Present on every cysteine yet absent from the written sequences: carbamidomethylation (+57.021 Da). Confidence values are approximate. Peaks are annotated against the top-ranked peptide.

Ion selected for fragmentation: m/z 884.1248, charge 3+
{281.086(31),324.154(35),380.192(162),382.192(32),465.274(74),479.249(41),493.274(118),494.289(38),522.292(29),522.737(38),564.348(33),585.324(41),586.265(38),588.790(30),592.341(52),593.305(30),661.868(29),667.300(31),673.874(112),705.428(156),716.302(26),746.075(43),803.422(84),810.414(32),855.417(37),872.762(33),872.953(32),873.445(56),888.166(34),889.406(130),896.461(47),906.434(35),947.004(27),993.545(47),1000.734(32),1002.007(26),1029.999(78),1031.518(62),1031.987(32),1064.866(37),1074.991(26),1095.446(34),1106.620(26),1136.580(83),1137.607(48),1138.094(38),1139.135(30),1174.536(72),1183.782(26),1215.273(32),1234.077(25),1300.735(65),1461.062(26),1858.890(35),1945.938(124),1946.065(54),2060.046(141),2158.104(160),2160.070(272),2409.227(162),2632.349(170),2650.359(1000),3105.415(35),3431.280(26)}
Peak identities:
m/z 889.41: y8
m/z 1858.89: y17
m/z 1945.94: y18
m/z 1030.00: y19++
m/z 2158.10: y20
m/z 380.19: b3
m/z 493.27: b4
m/z 592.34: b5
m/z 705.43: b6
m/z 673.87: b13-H2O++
m/z 564.35: a5
m/z 2650.36: precursor
Possible sequences:
  LEHLVLSDIGLSSIHFPDAEIGCK - fairly high, 90%
Molecular formula: C118H188N30O37S
Precursor error: +2.0 ppm
Explained intensity: 45%
Bond coverage: 6 of 23
Protein match: Tubulin-specific chaperone E (Tbce, Q8CIV8)
Location: 280-303
Species: Mus musculus

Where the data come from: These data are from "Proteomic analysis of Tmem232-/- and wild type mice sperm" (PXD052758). Taxonomy: Mus musculus. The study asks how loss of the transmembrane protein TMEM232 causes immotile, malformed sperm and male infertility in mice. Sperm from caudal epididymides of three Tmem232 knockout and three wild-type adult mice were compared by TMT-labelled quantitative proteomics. Sample details: material: sperm from caudal epididymis; time: 8 weeks old; multiplexed genotypes: Tmem232 knockout and wild type. Digestion enzyme: trypsin. Instrument for these spectra: timsTOF Pro. Fragment peaks have been charge-reduced to 1+ wherever their charge could be determined.